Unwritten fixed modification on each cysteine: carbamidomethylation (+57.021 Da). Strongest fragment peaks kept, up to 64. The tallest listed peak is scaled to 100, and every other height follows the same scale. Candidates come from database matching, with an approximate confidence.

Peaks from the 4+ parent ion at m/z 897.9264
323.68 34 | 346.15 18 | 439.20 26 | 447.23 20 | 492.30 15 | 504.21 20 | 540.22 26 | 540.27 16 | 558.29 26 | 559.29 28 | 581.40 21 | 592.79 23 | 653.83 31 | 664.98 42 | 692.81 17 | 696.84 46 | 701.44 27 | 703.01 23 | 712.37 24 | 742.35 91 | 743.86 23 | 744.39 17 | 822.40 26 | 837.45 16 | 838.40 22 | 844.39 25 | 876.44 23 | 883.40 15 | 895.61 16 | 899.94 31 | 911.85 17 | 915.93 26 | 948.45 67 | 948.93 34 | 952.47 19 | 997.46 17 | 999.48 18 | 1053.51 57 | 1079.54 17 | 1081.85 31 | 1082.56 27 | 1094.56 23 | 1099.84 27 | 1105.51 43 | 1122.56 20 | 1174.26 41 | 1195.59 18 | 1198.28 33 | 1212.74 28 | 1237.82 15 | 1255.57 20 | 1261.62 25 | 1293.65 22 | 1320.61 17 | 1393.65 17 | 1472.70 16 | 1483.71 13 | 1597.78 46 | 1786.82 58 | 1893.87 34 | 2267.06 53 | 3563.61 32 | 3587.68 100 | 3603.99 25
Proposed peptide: DVMQNHLLQMLCLVAMEKPASTN(deam)SDDVRDEK
Probability correct: 40%
Other contenders: none close
Measured neutral mass: 3587.676 Da
Fragment matches: 323.68 -> y5(2+) | 346.15 -> b3 | 492.30 -> int. HLLQ | 540.27 -> b9(2+) | 653.83 -> b11-17(2+) | 664.98 -> y18(3+) | 742.35 -> b12(2+) | 838.40 -> b7 | 1053.51 -> y19(2+) | 1079.54 -> b9 | 1081.85 -> y28(3+) | 1255.57 -> y22(2+) | 1483.71 -> b12 | 1893.87 -> y17

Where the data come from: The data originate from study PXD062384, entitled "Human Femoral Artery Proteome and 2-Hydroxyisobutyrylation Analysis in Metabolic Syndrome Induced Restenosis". The sample originates from Homo sapiens. The digest was prepared with trypsin. Instrument of acquisition: timsTOF Pro. Peaks come from MaxQuant's processed lists, in which most multiply charged fragments are given as 1+.